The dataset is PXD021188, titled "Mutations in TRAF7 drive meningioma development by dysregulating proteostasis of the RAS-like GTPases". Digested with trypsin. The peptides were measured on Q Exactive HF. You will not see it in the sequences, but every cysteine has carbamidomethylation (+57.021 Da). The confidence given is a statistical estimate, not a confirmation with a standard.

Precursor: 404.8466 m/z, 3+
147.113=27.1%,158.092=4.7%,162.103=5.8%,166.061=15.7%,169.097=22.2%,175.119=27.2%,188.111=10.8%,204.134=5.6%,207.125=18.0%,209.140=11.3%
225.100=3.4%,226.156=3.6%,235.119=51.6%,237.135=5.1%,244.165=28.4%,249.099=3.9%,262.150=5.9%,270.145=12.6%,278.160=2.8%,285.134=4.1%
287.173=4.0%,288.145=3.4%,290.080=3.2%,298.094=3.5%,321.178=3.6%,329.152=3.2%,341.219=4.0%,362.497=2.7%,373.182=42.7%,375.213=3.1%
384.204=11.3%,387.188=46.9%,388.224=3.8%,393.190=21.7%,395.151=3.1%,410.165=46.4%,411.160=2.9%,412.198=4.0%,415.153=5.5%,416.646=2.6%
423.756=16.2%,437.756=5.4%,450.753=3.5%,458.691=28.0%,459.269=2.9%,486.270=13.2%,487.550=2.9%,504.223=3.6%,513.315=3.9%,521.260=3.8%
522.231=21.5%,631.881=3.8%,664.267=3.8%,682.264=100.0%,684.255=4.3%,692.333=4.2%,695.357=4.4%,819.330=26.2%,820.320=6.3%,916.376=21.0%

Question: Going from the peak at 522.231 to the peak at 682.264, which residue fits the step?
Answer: The match is cysteine (C) with carbamidomethylation: gap 160.033, residue mass 160.031.

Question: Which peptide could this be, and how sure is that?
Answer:
* GAPAPHCEMSR (confidence 0.99)

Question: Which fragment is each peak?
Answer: {"y5": 682.26, "int. PH": 235.12, "y6++": 410.17, "y7++": 458.69, "y1": 175.12, "y6": 819.33, "int. AP": 169.10, "y3": 393.19, "y4": 522.23, "y7": 916.38, "int. PH-CO": 207.13, "y2": 262.15, "y1-NH3": 158.09, "y4-H2O": 504.22, "int. HC": 298.09, "int. CE": 290.08, "int. PHC": 395.15}

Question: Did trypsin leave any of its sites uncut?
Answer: Zero.

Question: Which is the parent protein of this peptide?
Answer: Tapasin (TAPBP, O15533), residues 85 to 95.

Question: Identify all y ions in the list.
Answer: y1, y2, y3, y4, y5, y6 and y7.